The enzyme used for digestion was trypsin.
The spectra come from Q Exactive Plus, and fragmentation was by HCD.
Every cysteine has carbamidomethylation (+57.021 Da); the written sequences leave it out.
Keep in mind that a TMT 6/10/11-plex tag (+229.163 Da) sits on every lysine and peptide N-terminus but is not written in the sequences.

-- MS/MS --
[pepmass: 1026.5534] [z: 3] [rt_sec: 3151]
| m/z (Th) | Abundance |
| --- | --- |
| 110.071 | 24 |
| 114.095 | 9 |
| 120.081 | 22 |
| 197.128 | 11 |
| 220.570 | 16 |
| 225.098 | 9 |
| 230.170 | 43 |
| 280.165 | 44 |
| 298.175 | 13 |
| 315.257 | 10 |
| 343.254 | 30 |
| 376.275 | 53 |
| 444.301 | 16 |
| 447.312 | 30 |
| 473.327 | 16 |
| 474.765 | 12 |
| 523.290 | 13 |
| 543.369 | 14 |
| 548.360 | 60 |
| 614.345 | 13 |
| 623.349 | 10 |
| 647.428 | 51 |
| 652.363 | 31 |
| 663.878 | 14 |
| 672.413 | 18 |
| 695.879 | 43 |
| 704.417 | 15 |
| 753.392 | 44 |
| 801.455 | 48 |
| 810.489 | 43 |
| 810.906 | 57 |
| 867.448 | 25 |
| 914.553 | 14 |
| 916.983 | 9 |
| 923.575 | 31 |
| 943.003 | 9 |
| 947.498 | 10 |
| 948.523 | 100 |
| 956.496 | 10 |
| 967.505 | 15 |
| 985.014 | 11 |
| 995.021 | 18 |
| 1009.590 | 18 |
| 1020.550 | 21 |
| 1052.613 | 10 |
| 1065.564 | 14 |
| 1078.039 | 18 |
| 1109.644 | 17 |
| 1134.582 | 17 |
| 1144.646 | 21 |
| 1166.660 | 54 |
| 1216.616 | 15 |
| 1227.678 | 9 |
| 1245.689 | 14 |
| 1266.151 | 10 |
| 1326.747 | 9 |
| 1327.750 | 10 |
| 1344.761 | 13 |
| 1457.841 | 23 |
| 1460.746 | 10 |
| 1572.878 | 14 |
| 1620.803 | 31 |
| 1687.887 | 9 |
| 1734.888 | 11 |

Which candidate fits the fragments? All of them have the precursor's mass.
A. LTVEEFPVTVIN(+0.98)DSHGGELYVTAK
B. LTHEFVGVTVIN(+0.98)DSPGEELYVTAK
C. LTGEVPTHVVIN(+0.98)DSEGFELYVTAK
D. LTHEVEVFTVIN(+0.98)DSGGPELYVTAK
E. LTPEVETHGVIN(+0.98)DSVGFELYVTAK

A fits best. The counts of b and y ions that match are 34 for A, 11 for B, 11 for C, 12 for D and 12 for E.

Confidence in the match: very strong
Peaks accounted for: 948.523 [b6], 548.360 [y3], 810.906 [y13^2+], 1166.660 [y9], 376.275 [y1], 647.428 [y4], 801.455 [b5], 753.392 [y12^2+], 280.165 [internal-PVT-H2O], 230.170 [whole tag], 810.489 [y5], 695.879 [y11^2+], 652.363 [y10^2+], 923.575 [y6], 1620.803 [y13], 447.312 [y2], 343.254 [b1], 867.448 [y14^2+], 110.071 [Imm-H], 1457.841 [b11], 120.081 [Imm-F], 1020.550 [parent-H2O^3+], 1144.646 [b8], 672.413 [b4], 1078.039 [b18^2+], 1109.644 [y8], 1134.582 [b19^2+], 444.301 [b2], 967.505 [y16^2+], 1245.689 [b9], 1572.878 [b12], 1065.564 [y18^2+], 543.369 [b3], 1344.761 [b10], 298.175 [internal-PVT], 985.014 [b16^2+], 197.128 [internal-PV], 1327.750 [b10-H2O isotope], 1052.613 [y7], 947.498 [b15-H2O^2+], 956.496 [b15^2+], 315.257 [a1], 1326.747 [b10-H2O], 225.098 [internal-SH], 1227.678 [b9-H2O], 1687.887 [b13], 916.983 [y15^2+]